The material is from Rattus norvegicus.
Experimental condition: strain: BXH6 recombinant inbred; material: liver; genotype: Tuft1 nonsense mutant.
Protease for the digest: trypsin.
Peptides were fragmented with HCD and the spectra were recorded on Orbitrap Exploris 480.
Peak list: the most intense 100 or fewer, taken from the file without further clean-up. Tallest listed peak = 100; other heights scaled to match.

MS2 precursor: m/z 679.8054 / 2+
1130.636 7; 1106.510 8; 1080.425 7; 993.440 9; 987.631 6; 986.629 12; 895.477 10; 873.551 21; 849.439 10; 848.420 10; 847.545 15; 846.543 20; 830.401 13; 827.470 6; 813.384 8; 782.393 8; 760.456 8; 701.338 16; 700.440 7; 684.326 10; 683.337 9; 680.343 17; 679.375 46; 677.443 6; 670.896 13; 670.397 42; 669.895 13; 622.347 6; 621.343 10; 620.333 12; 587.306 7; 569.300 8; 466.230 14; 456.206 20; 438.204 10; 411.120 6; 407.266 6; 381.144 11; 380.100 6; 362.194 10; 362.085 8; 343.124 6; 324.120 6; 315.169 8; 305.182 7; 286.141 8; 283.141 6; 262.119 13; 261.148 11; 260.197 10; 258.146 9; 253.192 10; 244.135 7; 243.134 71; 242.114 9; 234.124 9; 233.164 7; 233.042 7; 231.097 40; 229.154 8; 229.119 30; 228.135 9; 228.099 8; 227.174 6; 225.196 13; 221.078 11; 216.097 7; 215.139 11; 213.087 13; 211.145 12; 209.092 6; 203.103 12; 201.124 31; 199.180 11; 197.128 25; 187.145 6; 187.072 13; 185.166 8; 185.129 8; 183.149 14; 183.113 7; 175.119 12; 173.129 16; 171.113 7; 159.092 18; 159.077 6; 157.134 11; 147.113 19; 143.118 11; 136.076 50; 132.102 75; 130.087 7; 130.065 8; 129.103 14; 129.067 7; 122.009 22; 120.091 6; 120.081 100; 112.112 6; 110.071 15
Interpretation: LDGTSLNFC[+45.9877]TEL
Est. probability: 0.99
Other candidates: nothing close
Modified residues: methylthio (MMTS) blocking on C9; Formula: C57H91N13O21S2; Calculated monoisotopic mass: 1357.5894 Da; Mass error: +5.0 ppm; Intensity explained: 32%; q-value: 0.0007; Protein: Sulfotransferase (Sult1c2, A0A8I6ARK1); Residues: 334-345; Precursor neutral mass: 1357.596 Da; Residues the ladder does not order: L1-D2, T4-L6
Labelled peaks:
120.081: immonium F
132.102: y1
201.124: a2
229.119: b2
243.134: y2-H2O
244.135: y2-H2O isotope
258.146: a3
261.148: y2
286.141: b3
315.169: SLN internal
362.194: y3
411.120: NFC[+45.9877] internal
456.206: b5-H2O
569.300: b6-H2O
587.306: b6
683.337: b7-H2O
684.326: b7-NH3
701.338: b7
830.401: b8-H2O
848.420: b8